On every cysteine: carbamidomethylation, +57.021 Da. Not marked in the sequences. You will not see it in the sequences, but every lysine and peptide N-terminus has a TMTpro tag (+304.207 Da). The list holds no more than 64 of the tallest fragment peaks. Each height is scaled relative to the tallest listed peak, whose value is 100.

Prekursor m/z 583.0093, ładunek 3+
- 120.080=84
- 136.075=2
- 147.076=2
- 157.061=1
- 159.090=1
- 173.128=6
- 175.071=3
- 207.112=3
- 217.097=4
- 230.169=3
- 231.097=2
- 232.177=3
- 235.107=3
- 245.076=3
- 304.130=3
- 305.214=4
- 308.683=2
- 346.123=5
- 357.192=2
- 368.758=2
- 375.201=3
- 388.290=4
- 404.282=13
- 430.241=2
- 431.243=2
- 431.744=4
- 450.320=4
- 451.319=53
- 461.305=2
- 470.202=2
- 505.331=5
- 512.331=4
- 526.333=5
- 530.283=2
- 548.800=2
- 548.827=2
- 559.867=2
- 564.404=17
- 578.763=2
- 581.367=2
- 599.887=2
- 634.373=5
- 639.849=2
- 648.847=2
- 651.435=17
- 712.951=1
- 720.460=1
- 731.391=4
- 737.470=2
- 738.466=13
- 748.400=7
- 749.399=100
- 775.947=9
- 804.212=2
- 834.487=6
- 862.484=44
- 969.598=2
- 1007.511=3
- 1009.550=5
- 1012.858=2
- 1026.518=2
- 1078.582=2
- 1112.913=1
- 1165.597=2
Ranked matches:
1. VTEDLFSSLK	99%
PTMs: only the fixed ones | Error: +0.0 ppm | Bond coverage: 9 of 9 | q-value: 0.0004 | Precursor neutral mass: 1746.006 Da
Peak assignments:
- 120.080=84 = imm. F
- 136.075=2 = none
- 147.076=2 = SS-CO internal
- 157.061=1 = SS-H2O internal
- 159.090=1 = none
- 173.128=6 = none
- 175.071=3 = SS internal
- 207.112=3 = FS-CO internal
- 217.097=4 = FS-H2O internal
- 230.169=3 = none
- 231.097=2 = TE internal
- 232.177=3 = none
- 235.107=3 = FS internal
- 245.076=3 = ED internal
- 304.130=3 = none
- 305.214=4 = intact tag
- 308.683=2 = none
- 346.123=5 = TED internal
- 357.192=2 = none
- 368.758=2 = none
- 375.201=3 = none
- 388.290=4 = none
- 404.282=13 = b1+
- 430.241=2 = none
- 431.243=2 = none
- 431.744=4 = none
- 450.320=4 = none
- 451.319=53 = y1+
- 461.305=2 = none
- 470.202=2 = none
- 505.331=5 = b2+
- 512.331=4 = none
- 526.333=5 = none
- 530.283=2 = none
- 548.800=2 = none
- 548.827=2 = none
- 559.867=2 = none
- 564.404=17 = y2+
- 578.763=2 = none
- 581.367=2 = none
- 599.887=2 = none
- 634.373=5 = b3+
- 639.849=2 = none
- 648.847=2 = none
- 651.435=17 = y3+
- 712.951=1 = none
- 720.460=1 = y4-H2O+
- 731.391=4 = b4-H2O+
- 737.470=2 = none
- 738.466=13 = y4+
- 748.400=7 = none
- 749.399=100 = b4+
- 775.947=9 = none
- 804.212=2 = none
- 834.487=6 = a5+
- 862.484=44 = b5+
- 969.598=2 = none
- 1007.511=3 = none
- 1009.550=5 = b6+
- 1012.858=2 = none
- 1026.518=2 = none
- 1078.582=2 = b7-H2O+
- 1112.913=1 = none
- 1165.597=2 = b8-H2O+

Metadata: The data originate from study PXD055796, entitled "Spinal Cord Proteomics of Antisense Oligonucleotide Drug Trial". The sample material stems from Homo sapiens. Experimental condition: run type: fraction series; material: spinal cord tissue; extract: high-pH reversed-phase peptide fraction; fraction: 05. Proteins were cut into peptides with trypsin. Which instrument and fragmentation? Orbitrap Astral and HCD.